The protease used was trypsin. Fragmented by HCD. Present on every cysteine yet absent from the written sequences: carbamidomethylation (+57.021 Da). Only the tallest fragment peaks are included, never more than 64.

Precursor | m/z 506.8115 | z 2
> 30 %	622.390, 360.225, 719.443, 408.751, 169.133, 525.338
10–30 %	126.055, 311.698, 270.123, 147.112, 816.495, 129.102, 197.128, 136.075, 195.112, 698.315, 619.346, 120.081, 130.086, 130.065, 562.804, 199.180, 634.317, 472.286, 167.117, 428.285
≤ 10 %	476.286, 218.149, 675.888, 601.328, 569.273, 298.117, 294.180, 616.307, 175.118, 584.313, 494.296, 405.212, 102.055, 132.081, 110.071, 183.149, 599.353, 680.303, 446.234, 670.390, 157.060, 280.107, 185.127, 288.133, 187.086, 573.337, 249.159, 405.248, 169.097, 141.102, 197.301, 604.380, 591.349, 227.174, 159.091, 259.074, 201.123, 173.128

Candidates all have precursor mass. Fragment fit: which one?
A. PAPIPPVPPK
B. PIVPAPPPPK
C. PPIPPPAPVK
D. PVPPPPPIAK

Final answer: D, PVPPPPPIAK.

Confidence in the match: very high
Fragment assignments:
  129.102 y1-H2O
  130.086 y1-NH3
  147.112 y1
  167.117 internal-PP-CO
  169.133 a2
  185.127 internal-IA
  195.112 internal-PP
  197.128 b2
  201.123 y2-NH3
  218.149 y2
  294.180 b3
  311.698 y6²⁺
  360.225 y7²⁺
  405.248 internal-PPPI
  408.751 y8²⁺
  428.285 y4
  476.286 internal-PPPIA
  525.338 y5
  573.337 internal-PPPPIA
  599.353 internal-PPPPPI
  622.390 y6
  719.443 y7
  816.495 y8